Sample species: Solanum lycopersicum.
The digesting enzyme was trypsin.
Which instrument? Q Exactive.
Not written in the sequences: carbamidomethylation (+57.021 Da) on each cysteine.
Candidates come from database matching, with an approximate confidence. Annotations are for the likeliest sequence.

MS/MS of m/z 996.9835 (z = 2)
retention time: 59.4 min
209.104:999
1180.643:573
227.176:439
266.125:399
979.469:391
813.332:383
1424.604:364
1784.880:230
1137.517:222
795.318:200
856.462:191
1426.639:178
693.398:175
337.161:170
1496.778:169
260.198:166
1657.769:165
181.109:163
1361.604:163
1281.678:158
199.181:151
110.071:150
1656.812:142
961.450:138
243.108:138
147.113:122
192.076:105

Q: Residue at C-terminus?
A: It is lysine (K).

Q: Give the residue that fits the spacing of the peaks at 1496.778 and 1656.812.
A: The spacing of 160.034 matches cysteine (C) with carbamidomethylation, whose residue mass is 160.031.

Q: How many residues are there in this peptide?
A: 19 residues in total.

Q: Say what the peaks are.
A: immonium H = 110.071, y1 = 147.113, a2 = 181.109, b2 = 209.104, y2 = 260.198, b3 = 266.125, b4 = 337.161, y6 = 693.398, b9-H2O = 795.318, b9 = 813.332, y7 = 856.462, b12 = 1137.517, y10 = 1180.643, y11 = 1281.678, y14 = 1496.778, y15 = 1656.812, y17 = 1784.880

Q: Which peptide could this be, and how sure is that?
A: AHGACGGTTPQVYFNTAIK (secure, 99%)

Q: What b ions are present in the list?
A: b2, b3, b4, b9 and b12.

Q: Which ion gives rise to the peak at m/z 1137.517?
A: It is b12 at m/z 1137.517: the first 12 residues (AHGACGGTTPQV), charge 1+.

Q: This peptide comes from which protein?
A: Uncharacterized protein (LOC101264531, A0A3Q7H6Y1), residues 121 to 139.